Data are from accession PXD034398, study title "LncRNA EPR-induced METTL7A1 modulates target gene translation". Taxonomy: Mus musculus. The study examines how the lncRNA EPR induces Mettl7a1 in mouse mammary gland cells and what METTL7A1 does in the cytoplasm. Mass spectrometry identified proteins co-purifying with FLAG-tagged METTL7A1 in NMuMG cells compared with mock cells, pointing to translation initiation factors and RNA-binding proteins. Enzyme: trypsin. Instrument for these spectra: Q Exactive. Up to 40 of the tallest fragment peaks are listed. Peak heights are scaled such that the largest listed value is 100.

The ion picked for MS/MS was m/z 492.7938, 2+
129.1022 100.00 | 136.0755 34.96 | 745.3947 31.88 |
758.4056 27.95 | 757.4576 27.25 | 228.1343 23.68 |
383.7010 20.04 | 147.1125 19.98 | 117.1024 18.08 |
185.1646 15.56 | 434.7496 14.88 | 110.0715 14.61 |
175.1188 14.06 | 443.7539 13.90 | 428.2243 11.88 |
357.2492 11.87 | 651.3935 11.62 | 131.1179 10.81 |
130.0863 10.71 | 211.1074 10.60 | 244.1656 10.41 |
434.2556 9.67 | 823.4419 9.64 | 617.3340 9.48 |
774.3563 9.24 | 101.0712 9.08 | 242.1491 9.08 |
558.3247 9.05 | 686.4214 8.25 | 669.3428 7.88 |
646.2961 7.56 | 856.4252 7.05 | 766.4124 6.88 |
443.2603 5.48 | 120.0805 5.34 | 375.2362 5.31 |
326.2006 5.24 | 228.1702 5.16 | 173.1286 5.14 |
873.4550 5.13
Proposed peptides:
  VQASKNPLK | 98%
Modified residues: none | Calculated monoisotopic mass: 983.5764 Da | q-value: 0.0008 | Source protein: Supervillin (Svil, Q8K4L3) | Position in protein: 1314-1322
Peaks accounted for: immonium Q at 101.0712, y1-H2O at 129.1022, y1-NH3 at 130.0863, y1 at 147.1125, b2-NH3 at 211.1074, b2 at 228.1343, y3 at 357.2492, y8-H2O++ at 434.2556, y8-NH3++ at 434.7496, y8++ at 443.2603, y6 at 686.4214, y7 at 757.4576